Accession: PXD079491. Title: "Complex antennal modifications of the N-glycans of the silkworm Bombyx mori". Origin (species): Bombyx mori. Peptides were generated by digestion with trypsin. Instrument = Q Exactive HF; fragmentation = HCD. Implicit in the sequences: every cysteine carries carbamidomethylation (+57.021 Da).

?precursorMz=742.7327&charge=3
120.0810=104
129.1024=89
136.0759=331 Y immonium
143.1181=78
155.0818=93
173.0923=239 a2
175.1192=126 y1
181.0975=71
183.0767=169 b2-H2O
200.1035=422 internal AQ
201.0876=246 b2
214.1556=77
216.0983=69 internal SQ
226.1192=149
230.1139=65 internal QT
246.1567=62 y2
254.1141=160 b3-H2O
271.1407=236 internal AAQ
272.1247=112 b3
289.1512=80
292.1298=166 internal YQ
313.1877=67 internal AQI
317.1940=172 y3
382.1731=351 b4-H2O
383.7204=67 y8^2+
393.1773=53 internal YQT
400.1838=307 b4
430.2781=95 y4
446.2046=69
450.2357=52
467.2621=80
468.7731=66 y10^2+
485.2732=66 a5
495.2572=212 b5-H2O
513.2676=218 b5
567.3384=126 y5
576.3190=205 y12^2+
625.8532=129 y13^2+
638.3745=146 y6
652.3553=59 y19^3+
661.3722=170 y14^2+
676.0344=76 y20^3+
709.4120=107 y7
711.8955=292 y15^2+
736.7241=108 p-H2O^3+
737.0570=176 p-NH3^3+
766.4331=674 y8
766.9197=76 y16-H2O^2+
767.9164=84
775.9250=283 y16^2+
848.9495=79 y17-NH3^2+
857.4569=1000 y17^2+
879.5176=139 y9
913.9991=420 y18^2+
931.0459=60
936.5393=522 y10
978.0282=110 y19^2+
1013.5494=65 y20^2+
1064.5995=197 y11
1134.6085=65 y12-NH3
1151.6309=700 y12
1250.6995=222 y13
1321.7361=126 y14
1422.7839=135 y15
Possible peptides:
  EAAQIYQTAVSQGIGAAHIAAR | confident
Formula: C96H156N30O31
Intensity explained: 91%
Bonds covered: 20 of 21
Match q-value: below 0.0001
Observed mass: 2225.176 Da
Residues the ladder does not order: E1-A2